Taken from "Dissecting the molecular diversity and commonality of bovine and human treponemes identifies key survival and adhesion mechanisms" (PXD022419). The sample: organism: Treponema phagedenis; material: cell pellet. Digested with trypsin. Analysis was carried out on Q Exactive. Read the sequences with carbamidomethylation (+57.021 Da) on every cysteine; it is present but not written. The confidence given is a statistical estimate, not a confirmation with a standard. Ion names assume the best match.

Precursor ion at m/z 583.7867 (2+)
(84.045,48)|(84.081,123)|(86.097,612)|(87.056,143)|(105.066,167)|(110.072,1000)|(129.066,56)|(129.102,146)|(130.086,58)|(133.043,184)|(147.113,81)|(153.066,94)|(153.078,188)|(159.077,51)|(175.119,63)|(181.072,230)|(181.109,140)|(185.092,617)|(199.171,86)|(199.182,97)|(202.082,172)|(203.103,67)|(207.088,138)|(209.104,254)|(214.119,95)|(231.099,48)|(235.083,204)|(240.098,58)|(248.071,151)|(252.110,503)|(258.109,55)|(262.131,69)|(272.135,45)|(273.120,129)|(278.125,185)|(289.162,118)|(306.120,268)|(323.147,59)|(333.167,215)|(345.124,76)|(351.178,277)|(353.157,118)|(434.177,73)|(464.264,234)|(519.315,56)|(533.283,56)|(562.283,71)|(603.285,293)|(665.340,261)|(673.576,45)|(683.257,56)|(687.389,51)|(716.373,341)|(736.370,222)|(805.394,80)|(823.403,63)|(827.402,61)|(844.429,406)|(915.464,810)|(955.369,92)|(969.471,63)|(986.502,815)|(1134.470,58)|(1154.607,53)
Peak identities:
175.119: y1
289.162: y2
603.285: y5
716.373: y6
844.429: y7
915.464: y8
986.502: y9
181.072: b1
252.110: b2
323.147: b3
272.135: y2-17
827.402: y7-17
969.471: y9-17
434.177: b4-17
153.078: a1
84.045: Imm-E-18
86.097: Imm-L/I
87.056: Imm-N
110.072: Imm-H
Likeliest peptide: [+43.0058]-HAAQLANENR
Certainty: 0.90
Calculated mass: 1165.5588 Da
Explained intensity: 50%
Backbone bonds with an ion: 7 of 9
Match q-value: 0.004
Measured neutral mass: 1165.559 Da
Stretches of unproven order: A6-E8